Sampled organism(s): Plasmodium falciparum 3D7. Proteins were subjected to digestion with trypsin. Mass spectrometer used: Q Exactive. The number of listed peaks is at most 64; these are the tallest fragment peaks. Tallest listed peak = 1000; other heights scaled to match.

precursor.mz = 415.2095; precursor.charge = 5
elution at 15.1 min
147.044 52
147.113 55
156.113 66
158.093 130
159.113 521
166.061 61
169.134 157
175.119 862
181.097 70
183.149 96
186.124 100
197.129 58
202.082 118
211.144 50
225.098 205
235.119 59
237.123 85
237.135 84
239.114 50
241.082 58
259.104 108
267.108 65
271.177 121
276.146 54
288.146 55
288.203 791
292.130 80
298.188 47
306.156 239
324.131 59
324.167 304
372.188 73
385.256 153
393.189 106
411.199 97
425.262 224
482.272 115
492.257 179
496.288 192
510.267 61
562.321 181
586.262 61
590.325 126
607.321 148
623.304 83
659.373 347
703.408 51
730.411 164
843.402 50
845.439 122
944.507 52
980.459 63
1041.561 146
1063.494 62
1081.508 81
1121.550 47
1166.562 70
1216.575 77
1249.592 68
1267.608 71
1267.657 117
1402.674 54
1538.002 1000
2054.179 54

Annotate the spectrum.
158.093 → y1-NH3
159.113 → a2
175.119 → y1
183.149 → int(PL-CO)
211.144 → int(PL)
225.098 → int(HS)
237.135 → int(VH)
239.114 → int(HT)
267.108 → int(EH)
271.177 → y2-NH3
288.203 → y2
292.130 → int(YQ)
306.156 → b3-H2O
324.167 → b3
385.256 → y3
393.189 → b4-H2O
411.199 → b4
482.272 → a5
492.257 → b5-H2O
496.288 → y4-H2O
510.267 → b5
1166.562 → b10
1249.592 → b11-H2O
1267.608 → b11

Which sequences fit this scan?
SVHSVFDKEHTYQEPLR
Confidence: 98%

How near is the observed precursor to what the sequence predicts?
Calculation gives m/z 415.2097, hence an error of -0.6 ppm.

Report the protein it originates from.
Glutamate dehydrogenase, putative (PF3D7_0802000, Q8IAM0), residues 158 to 174.